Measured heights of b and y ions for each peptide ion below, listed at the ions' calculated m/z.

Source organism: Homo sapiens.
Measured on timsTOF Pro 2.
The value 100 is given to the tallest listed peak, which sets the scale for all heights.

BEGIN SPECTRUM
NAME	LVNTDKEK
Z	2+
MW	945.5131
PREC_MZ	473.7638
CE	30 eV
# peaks
276.155 <30> = y2
327.203 <13> = b3
404.250 <54> = y3
519.277 <35> = y4
543.277 <63> = b5
620.325 <43> = y5
734.368 <100> = y6
833.436 <35> = y7
END SPECTRUM

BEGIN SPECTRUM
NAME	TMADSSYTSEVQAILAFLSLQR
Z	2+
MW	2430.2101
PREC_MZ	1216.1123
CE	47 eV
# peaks
303.178 <35> = y2
416.262 <34> = y3
503.294 <76> = y4
593.224 <36> = b6
616.378 <100> = y5
756.287 <9> = b7
763.446 <44> = y6
834.483 <8> = y7
944.367 <29> = b9
947.567 <12> = y8
1060.651 <10> = y9
1073.409 <16> = b10
1131.688 <8> = y10
1172.478 <17> = b11
1259.747 <47> = y11
1300.536 <30> = b12
1358.815 <27> = y12
1371.573 <30> = b13
1484.657 <10> = b14
1487.858 <46> = y13
1574.890 <19> = y14
1597.741 <20> = b15
1668.779 <21> = b16
1675.938 <17> = y15
END SPECTRUM

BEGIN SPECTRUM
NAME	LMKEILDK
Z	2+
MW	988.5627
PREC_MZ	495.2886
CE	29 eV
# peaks
262.140 <68> = y2
373.227 <67> = b3
375.224 <30> = y3
488.308 <58> = y4
502.269 <100> = b4
615.353 <38> = b5
617.350 <97> = y5
728.438 <42> = b6
745.445 <87> = y6
876.486 <26> = y7
END SPECTRUM

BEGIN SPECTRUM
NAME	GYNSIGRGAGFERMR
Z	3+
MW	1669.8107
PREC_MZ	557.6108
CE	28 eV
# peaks
433.719 <9> = y7++
462.229 <44> = y8++
568.791 <100> = y10++
592.273 <9> = b6
748.374 <21> = b7
795.393 <17> = y6
805.395 <64> = b8
807.402 <29> = y14++
866.430 <43> = y7
923.452 <31> = y8
END SPECTRUM

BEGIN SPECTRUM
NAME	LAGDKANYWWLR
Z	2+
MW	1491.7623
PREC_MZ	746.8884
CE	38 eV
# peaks
288.203 <42> = y2
357.177 <45> = b4
474.282 <27> = y3
485.272 <43> = b5
556.309 <10> = b6
660.362 <77> = y4
670.352 <28> = b7
823.425 <69> = y5
833.415 <23> = b8
937.468 <49> = y6
1008.505 <100> = y7
1019.495 <62> = b9
1136.600 <45> = y8
1205.574 <33> = b10
1251.627 <42> = y9
1308.648 <10> = y10
1318.658 <71> = b11
END SPECTRUM

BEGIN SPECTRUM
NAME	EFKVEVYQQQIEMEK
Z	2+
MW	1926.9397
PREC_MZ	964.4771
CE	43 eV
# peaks
405.213 <75> = b3
407.196 <32> = y3
504.282 <100> = b4
536.238 <88> = y4
633.324 <25> = b5
649.323 <20> = y5
732.393 <35> = b6
895.456 <22> = b7
905.440 <36> = y7
1023.515 <37> = b8
1033.498 <22> = y8
1151.573 <9> = b9
1196.562 <43> = y9
1279.632 <24> = b10
1295.630 <41> = y10
1392.716 <27> = b11
1424.673 <30> = y11
1521.758 <42> = b12
1523.741 <24> = y12
1652.799 <26> = b13
END SPECTRUM

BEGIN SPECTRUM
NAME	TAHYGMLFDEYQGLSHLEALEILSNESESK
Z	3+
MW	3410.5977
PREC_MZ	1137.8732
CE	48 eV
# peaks
310.151 <15> = b3
363.187 <63> = y3
473.214 <54> = b4
530.236 <41> = b5
774.360 <70> = b7
780.337 <44> = y7
849.931 <14> = y15++
893.421 <14> = y8
893.447 <69> = y16++
978.500 <15> = y18++
982.454 <39> = b17++
1124.061 <100> = y20++
1135.548 <83> = y10
1188.582 <14> = y21++
1248.632 <41> = y11
1319.630 <52> = y23++
1328.562 <34> = b11
1360.157 <14> = b24++
1470.203 <35> = y26++
1551.734 <68> = y27++
1589.737 <15> = b28++
END SPECTRUM

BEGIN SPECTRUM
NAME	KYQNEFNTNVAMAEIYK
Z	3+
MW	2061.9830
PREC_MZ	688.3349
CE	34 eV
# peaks
292.166 <41> = b2
310.176 <66> = y2
420.224 <29> = b3
423.260 <72> = y3
513.238 <71> = b8++
534.267 <78> = b4
552.303 <47> = y4
570.259 <34> = b9++
570.292 <36> = y10++
619.794 <36> = b10++
623.340 <34> = y5
663.310 <47> = b5
754.380 <21> = y6
810.378 <30> = b6
825.417 <100> = y7
924.421 <64> = b7
924.486 <43> = y8
1025.469 <9> = b8
1038.529 <62> = y9
1139.512 <11> = b9
END SPECTRUM

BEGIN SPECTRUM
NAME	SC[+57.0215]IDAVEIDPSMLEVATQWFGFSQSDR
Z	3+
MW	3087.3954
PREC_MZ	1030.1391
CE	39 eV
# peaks
290.146 <78> = y2
377.178 <49> = y3
505.237 <100> = y4
547.218 <65> = b5
592.269 <31> = y5
646.286 <80> = b6
739.337 <38> = y6
775.329 <65> = b7
888.413 <65> = b8
943.427 <14> = y8
1003.440 <12> = b9
1043.489 <63> = y18++
1129.506 <68> = y9
1257.565 <37> = y10
1364.632 <12> = y24++
1429.650 <54> = y12
END SPECTRUM

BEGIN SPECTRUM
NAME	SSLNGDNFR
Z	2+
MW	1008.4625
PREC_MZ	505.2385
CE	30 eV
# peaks
436.230 <62> = y3
551.257 <45> = y4
574.247 <70> = b6
608.279 <88> = y5
722.322 <100> = y6
835.406 <51> = y7
END SPECTRUM

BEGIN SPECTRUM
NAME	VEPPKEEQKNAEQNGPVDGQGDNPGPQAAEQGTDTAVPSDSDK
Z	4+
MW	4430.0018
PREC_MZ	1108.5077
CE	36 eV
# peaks
324.645 <51> = y6++
464.199 <20> = y4
590.304 <38> = b10++
596.770 <8> = y12++
648.284 <100> = y6
660.799 <37> = y13++
690.344 <17> = b12++
725.321 <10> = y14++
747.352 <46> = y7
796.358 <83> = y16++
919.437 <16> = y9
985.951 <11> = y20++
995.479 <7> = b18++
1034.464 <8> = y10
1042.972 <25> = y21++
1135.511 <7> = y11
1174.043 <37> = b22++
1192.533 <26> = y12
1231.065 <36> = b23++
1320.591 <25> = y13
1491.695 <34> = b29++
1556.216 <8> = b30++
END SPECTRUM

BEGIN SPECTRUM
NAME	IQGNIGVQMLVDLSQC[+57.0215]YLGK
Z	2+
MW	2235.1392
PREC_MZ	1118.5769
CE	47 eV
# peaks
526.298 <100> = b5
583.320 <52> = b6
968.487 <96> = y8
1153.640 <54> = b11
1182.582 <52> = y10
1295.666 <28> = y11
END SPECTRUM